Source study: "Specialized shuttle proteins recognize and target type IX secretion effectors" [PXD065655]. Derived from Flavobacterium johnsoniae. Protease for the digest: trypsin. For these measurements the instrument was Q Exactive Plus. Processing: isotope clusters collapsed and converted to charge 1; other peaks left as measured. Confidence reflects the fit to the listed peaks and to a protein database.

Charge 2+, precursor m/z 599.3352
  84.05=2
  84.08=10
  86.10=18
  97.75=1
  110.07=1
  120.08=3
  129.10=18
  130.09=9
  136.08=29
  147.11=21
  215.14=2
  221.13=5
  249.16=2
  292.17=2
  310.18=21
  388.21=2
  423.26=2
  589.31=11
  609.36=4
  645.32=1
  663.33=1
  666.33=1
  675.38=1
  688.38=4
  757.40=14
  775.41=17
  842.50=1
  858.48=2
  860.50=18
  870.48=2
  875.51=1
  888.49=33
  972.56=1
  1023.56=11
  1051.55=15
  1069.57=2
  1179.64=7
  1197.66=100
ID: RIGFDVSLYK, probability 0.99
PTMs: none | Elemental formula: C56H88N14O15 | Monoisotopic mass: 1196.6554 Da | Error: +0.4 ppm | Intensity explained: 92% | From protein: SusC-like TonB-dependent receptor (Fjoh_0403, A5FMY7) | Location: 757-766 | Measured neutral mass: 1196.656 Da | Order taken from the database: R1-D5
Ions assigned:
m/z 1197.66: p+
m/z 888.49: b8+
m/z 136.08: immonium Y
m/z 310.18: y2+
m/z 147.11: y1+
m/z 129.10: y1-H2O+
m/z 860.50: a8+
m/z 86.10: immonium L/I
m/z 775.41: b7+
m/z 1051.55: b9+
m/z 757.40: b7-H2O+
m/z 589.31: b5+
m/z 1023.56: a9+
m/z 84.08: immonium K-NH3
m/z 130.09: y1-NH3+
m/z 688.38: b6+
m/z 609.36: y5+
m/z 120.08: immonium F
m/z 292.17: y2-H2O+
m/z 423.26: y3+
m/z 388.21: b7++
m/z 870.48: b8-H2O+